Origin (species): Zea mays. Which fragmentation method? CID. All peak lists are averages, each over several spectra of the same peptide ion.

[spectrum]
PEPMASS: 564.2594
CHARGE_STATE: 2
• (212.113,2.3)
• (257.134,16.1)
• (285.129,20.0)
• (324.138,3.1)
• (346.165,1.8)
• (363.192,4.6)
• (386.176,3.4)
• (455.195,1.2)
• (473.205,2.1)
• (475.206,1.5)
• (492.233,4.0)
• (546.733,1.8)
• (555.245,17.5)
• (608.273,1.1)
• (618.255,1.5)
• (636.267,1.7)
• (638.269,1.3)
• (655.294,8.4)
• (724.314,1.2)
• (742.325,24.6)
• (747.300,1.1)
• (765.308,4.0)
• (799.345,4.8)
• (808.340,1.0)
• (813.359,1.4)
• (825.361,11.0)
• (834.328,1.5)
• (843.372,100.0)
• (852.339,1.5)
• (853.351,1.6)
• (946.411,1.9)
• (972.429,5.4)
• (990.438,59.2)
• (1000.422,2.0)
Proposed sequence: HFTSYESTR, 0.99
Elemental formula: C49H70N14O17 | Calculated mass: 1126.5043 Da | Backbone bonds with an ion: 7 of 8 | From protein: Small ribosomal subunit protein uS19c (rps19-A, P06588) | Residues: 78-86 | Protein's organism: Zea mays
Peak labels: y7 (843.372), y8 (990.438), y6 (742.325), b2 (285.129), parent-H2O^2 (555.245), a2 (257.134), y7-H2O (825.361), y5 (655.294), y8-H2O (972.429), y3 (363.192), b6 (765.308), y4 (492.233), b3 (386.176), b4 (473.205), y3-NH3 (346.165), b5 (636.267), b7 13C (853.351), b7 (852.339), b7-H2O (834.328), b5-H2O (618.255), y4-NH3 (475.206), y5-NH3 (638.269), b4-H2O (455.195), y6-H2O (724.314), a5 (608.273), b6-H2O (747.300)